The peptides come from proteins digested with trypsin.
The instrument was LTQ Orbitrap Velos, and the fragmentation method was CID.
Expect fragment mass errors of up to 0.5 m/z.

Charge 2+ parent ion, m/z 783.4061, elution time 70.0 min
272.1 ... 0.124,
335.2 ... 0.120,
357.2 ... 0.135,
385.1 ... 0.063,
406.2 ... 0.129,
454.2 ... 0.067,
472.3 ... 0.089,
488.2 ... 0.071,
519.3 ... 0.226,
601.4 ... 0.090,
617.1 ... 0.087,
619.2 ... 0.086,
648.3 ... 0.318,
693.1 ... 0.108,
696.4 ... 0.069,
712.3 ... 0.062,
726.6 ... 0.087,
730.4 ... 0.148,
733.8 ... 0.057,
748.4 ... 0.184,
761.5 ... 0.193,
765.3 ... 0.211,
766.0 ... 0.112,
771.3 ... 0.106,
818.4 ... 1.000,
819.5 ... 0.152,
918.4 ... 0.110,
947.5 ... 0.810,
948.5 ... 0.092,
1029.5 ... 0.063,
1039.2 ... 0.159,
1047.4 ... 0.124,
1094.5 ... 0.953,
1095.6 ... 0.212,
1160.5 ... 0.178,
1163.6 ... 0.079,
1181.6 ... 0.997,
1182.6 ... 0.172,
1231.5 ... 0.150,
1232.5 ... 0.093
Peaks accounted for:
335.2	y3
406.2	y4
519.3	y5
648.3	y6
761.5	y7
818.4	y8
947.5	y9
1094.5	y10
1181.6	y11
733.8	y14^2+
272.1	b3
385.1	b4
472.3	b5
619.2	b6
748.4	b7
918.4	b9
1047.4	b10
1160.5	b11
1231.5	b12
1163.6	y11-18
696.4	y13-18^2+
454.2	b5-18
601.4	b6-18
730.4	b7-18
1029.5	b10-18
357.2	a4
819.5	y8 M+1
948.5	y9 M+1
1095.6	y10 M+1
1182.6	y11 M+1
1232.5	b12 M+1
Top candidate: VGDLSFEGLELATSK, high
Molecular formula: C69H112N16O25; Explained intensity: 88%; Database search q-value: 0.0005; Neutral mass: 1564.798 Da